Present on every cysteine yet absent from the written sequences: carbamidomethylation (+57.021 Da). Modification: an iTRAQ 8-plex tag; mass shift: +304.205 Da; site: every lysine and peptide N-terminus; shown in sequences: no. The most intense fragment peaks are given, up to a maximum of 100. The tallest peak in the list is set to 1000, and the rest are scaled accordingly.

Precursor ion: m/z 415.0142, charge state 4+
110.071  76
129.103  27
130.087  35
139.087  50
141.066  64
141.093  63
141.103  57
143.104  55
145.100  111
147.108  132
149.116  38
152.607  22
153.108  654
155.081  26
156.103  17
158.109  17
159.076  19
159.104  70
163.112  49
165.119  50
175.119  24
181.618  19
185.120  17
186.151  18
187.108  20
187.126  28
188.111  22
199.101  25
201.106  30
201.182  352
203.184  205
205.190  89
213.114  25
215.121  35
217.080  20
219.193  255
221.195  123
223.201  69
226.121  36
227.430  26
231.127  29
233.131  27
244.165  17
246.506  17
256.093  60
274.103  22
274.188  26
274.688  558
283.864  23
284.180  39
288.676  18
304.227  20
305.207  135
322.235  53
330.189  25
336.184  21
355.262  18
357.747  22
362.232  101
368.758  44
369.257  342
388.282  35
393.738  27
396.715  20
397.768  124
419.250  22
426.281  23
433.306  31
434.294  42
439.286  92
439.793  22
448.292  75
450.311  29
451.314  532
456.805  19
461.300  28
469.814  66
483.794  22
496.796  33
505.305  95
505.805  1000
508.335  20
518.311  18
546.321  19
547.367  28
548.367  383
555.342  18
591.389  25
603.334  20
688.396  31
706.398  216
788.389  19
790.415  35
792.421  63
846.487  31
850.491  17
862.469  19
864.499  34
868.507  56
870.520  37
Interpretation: KGTDVPK - 98%
Mods: only the fixed ones
Calculated monoisotopic mass: 1656.0338 Da
Mass error: -3.7 ppm
Bonds covered: 6 of 6
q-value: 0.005
Order not fixed by the main ion series: none
Peak assignments:
internal GTD-H2O 256.09
internal GTD 274.10
y2++ 274.69
b1++ 369.26
b2++ 397.77
y1-H2O 433.31
b3-H2O++ 439.29
b3++ 448.29
y1 451.31
b4-H2O++ 496.80
b4++ 505.81
y2 548.37
b5++ 555.34
y5-NH3 846.49

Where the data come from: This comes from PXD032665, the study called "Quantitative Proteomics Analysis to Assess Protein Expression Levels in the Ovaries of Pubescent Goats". Origin (species): Capra hircus. The sample: strain: Anhui white goat; material: ovary; itraq mix: prepubertal and pubertal ovaries. The digesting enzyme was trypsin. Measurements were performed with Q Exactive HF as the instrument.